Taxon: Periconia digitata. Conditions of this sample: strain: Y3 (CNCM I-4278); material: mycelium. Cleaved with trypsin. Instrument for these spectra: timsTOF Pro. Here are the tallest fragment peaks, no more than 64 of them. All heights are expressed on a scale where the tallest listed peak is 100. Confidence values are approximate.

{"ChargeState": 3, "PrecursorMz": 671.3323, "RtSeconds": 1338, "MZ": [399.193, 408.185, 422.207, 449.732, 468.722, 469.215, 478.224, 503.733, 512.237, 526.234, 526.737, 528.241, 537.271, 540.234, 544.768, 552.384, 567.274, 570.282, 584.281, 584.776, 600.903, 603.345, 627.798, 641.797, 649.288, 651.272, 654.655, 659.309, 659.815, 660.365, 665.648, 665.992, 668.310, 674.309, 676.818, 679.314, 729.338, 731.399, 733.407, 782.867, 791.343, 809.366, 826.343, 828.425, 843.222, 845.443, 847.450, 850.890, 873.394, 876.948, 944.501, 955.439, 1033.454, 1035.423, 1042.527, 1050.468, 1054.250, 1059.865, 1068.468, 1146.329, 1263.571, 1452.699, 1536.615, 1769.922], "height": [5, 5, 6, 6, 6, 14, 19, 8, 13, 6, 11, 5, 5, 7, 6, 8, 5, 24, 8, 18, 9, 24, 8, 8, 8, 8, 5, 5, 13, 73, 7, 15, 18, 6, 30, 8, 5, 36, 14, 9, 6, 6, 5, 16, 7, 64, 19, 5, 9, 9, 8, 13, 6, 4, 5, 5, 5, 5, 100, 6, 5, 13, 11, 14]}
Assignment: EIANHNFQNVNAGEIVSR - 90%
Elemental formula: C85H134N28O29; Theoretical neutral mass: 2010.9872 Da; Precursor mass error: -6.0 ppm; Protein match: ethanolamine-phosphate cytidylyltransferase (PDIGIT_LOCUS11080, A0A9W4UL39); Organism: Periconia digitata; Measured neutral mass: 2010.975 Da
Peak annotations:
m/z 468.722: b8-H2O++
m/z 469.215: b8-NH3++
m/z 526.234: b9-NH3++
m/z 584.281: b10++
m/z 603.345: y5
m/z 660.365: y6
m/z 665.648: precursor-NH3+++
m/z 668.310: b12-NH3++
m/z 676.818: b12++
m/z 679.314: b6
m/z 731.399: y7
m/z 809.366: b7-NH3
m/z 828.425: y8-NH3
m/z 845.443: y8
m/z 944.501: y9
m/z 1050.468: b9-H2O
m/z 1068.468: b9
m/z 1263.571: b11-H2O